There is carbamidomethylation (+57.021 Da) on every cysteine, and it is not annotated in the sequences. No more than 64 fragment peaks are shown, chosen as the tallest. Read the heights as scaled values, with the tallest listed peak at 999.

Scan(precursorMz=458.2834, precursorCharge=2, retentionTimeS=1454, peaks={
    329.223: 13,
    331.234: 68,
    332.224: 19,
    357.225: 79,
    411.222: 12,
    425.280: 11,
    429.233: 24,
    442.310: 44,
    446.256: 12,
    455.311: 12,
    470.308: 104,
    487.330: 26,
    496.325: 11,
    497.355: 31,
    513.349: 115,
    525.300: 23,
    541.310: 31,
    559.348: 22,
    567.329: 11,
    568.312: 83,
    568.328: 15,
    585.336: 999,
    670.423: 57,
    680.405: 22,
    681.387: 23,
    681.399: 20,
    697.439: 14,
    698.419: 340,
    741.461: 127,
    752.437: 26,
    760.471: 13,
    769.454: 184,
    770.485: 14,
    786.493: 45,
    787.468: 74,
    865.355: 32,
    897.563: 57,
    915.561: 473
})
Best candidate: RTVIDLAK (uncertain, 50%); RTVIDIAK (uncertain, 50%)
The I/L forms fit the peaks equally well.
Precursor neutral mass: 914.552 Da
Fragment annotation, taking the likeliest candidate:
ion	m/z
y3	331.234
b3	357.225
y4-NH3	429.233
a4	442.310
y4	446.256
b4	470.308
y5	559.348
b5-H2O	567.329
b5-NH3	568.312
b5	585.336
a6	670.423
b6-H2O	680.405
b6-NH3	681.399
b6	698.419
a7	741.461
b7-NH3	752.437
b7	769.454
parent	915.561

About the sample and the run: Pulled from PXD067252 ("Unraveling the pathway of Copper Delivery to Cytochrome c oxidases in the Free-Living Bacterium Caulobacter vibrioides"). Organism: Caulobacter vibrioides NA1000. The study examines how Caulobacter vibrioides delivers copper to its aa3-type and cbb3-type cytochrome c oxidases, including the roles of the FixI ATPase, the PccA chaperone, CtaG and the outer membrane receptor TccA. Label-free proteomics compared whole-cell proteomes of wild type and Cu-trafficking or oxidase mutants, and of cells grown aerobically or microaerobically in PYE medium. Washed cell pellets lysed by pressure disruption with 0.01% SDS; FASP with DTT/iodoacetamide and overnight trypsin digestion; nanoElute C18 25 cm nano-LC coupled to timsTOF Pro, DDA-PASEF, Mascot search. Sample conditions: strain: NA1000; material: whole cells. Cleavage enzyme: trypsin. Spectra were acquired on timsTOF Pro.